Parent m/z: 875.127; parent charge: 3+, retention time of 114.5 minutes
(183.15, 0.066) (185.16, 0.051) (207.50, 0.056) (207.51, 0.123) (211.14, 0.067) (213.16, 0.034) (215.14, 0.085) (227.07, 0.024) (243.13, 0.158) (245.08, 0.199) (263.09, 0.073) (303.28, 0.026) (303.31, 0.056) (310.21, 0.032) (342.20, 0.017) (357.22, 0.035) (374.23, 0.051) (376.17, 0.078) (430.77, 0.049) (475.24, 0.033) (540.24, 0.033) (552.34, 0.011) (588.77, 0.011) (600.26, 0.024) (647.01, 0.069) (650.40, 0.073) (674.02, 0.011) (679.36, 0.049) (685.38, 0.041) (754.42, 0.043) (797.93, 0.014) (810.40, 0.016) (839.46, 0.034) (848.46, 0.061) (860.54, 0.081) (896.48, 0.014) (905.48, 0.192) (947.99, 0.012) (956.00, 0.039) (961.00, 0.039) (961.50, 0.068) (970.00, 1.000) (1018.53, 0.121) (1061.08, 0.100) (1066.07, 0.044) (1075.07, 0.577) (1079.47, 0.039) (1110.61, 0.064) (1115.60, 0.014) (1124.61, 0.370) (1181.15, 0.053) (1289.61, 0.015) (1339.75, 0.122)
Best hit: TVRPPVPLPASSHPASTNEPIVLED 99%
Calculated monoisotopic mass: 2622.3653 Da
Backbone bonds with an ion: 14 of 24
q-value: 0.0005
Protein: Metastasis-associated protein MTA2 (Mta2, Q9R190)
Protein positions: 644-668
Precursor neutral mass: 2622.359 Da
Order not shown by the fragments: T1-R3, P4-V6, P9-H13, P14-A15, E24-D25
Explained peaks:
internal PL-CO 183.15
internal IV-CO 185.16
internal PL 211.14
internal IV 213.16
internal LE-CO 215.14
internal LE 243.13
y2-H2O 245.08
y2 263.09
internal VPL 310.21
internal VLE 342.20
b3 357.22
b7²⁺ 374.23
y3 376.17
b8²⁺ 430.77
y4 475.24
internal PIVLE 552.34
internal PASTNE 600.26
b6 650.40
y6 685.38
b15²⁺ 754.42
b16²⁺ 797.93
b17-H2O²⁺ 839.46
b17²⁺ 848.46
b8 860.54
b18-H2O²⁺ 896.48
b18²⁺ 905.48
b19-H2O²⁺ 961.00
b19-NH3²⁺ 961.50
b19²⁺ 970.00
b20²⁺ 1018.53
b21-H2O²⁺ 1066.07
b21²⁺ 1075.07
b22-H2O²⁺ 1115.60
b22²⁺ 1124.61
b23²⁺ 1181.15
b13 1339.75

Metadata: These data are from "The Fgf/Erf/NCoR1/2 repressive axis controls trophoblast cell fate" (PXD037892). Biological source: Mus musculus. Anti-FLAG M2 co-immunoprecipitation from nuclear extracts of Tbl1x-3xFlag trophoblast stem cells; on-bead trypsin/LysC digestion; nano RSLC coupled to Orbitrap Fusion Lumos or Q Exactive HF. Sample details: strain: TSGFP trophoblast stem cell line; material: trophoblast stem cells; genotype: Tbl1x-3xFlag overexpression; treatment: PD0325901; dose: 3 µM; extract: anti-FLAG co-immunoprecipitation of nuclear extract, on-bead digest; method: Q Exactive HF. enzyme=trypsin. Fragmentation was carried out by HCD.